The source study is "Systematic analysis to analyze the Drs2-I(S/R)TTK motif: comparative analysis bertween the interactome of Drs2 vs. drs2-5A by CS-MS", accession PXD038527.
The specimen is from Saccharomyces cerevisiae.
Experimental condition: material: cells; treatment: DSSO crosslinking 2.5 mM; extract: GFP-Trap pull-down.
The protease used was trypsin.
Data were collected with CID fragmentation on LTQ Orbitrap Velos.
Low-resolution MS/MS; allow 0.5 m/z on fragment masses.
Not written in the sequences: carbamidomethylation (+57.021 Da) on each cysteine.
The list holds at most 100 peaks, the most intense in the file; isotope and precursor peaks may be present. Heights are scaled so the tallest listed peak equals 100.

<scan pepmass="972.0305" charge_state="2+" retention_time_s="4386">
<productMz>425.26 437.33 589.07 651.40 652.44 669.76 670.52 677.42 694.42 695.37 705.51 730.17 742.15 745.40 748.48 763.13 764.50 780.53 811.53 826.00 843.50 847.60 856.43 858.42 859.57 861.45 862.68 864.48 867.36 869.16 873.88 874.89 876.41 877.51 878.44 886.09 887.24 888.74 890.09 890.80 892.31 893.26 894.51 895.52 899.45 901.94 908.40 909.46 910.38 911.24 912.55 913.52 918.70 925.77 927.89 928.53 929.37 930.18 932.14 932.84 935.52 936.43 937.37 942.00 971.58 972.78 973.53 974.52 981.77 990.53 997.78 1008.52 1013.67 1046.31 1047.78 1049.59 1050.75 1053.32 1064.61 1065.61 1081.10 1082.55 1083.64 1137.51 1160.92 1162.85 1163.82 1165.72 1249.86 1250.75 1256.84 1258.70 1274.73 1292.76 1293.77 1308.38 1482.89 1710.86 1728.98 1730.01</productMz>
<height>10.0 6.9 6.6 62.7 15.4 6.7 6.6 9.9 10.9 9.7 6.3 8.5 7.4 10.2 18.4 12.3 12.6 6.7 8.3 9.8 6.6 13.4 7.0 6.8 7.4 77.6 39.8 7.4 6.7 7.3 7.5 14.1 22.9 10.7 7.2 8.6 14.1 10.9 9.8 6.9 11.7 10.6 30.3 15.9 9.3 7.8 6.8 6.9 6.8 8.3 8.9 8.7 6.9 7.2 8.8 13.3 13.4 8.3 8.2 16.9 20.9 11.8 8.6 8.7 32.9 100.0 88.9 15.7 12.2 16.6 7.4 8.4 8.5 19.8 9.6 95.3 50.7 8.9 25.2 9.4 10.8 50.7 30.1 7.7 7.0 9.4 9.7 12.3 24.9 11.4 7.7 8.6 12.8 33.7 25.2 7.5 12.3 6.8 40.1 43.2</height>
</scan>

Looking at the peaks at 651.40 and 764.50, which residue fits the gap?
Observed difference: 113.10. Matching residue: leucine or isoleucine (L/I). Residue mass: 113.08.

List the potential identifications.
ISFFAQSLSTPIPEPLPV (confident)

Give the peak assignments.
y4: 425.26
y6: 651.40
y6 isotope: 652.44
b6-NH3: 677.42
b6: 694.42
y7: 764.50
y8-H2O: 843.50
y8: 861.45
b8-H2O: 876.41
b8: 894.51
b8 isotope: 895.52
y10: 1049.59
y10 isotope: 1050.75
b10-H2O: 1064.61
b10-H2O isotope: 1065.61
b10: 1082.55
b10 isotope: 1083.64
y12: 1249.86
y12 isotope: 1250.75
b12-H2O: 1274.73
b12: 1292.76
b12 isotope: 1293.77
b16-H2O: 1710.86
b16: 1728.98
b16 isotope: 1730.01

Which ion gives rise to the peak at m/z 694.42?
The identity of the m/z 694.42 peak is b6: the first 6 residues (ISFFAQ), charge 1+.

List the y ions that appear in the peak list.
y4, y6, y7, y8, y10 and y12.